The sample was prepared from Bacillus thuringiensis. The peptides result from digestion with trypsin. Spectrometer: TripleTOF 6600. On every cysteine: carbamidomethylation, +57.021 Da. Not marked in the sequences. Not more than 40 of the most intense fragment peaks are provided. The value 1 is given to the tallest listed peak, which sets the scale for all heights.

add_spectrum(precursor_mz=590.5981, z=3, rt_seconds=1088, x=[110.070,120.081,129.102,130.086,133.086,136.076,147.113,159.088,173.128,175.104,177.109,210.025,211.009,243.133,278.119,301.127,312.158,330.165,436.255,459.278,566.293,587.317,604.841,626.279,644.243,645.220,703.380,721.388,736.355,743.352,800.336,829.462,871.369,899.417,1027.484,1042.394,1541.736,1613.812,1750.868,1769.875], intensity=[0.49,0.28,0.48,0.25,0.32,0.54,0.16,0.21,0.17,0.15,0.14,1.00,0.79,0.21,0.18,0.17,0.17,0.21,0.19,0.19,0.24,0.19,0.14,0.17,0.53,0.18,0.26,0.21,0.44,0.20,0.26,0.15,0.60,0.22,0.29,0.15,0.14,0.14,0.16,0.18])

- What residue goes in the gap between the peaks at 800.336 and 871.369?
  The two peaks differ by 71.033; this matches alanine (A), residue mass 71.037.

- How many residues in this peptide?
  Peptide length = 15 residues.

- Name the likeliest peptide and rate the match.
  YHNNDVGAYNFDVNK
Confidence: confident, 99%

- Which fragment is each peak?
  110.070 is Imm-H | 120.081 is Imm-F | 129.102 is y1-H2O | 130.086 is y1-NH3 | 136.076 is Imm-Y | 147.113 is y1 | 301.127 is b2 | 644.243 is b5 | 736.355 is y6 | 800.336 is b7 | 871.369 is b8 | 899.417 is y7 | 1027.484 is y9

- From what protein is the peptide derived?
  Oligopeptide ABC transporter substrate-binding protein (COE48_17475, A0A9X6TU20), residues 381 to 395; number of other genes with the same peptide: 3.

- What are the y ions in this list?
  y1, y6, y7 and y9.

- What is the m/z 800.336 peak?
  m/z 800.336 is identified as b7, representing the first 7 residues (YHNNDVG), charge 1+.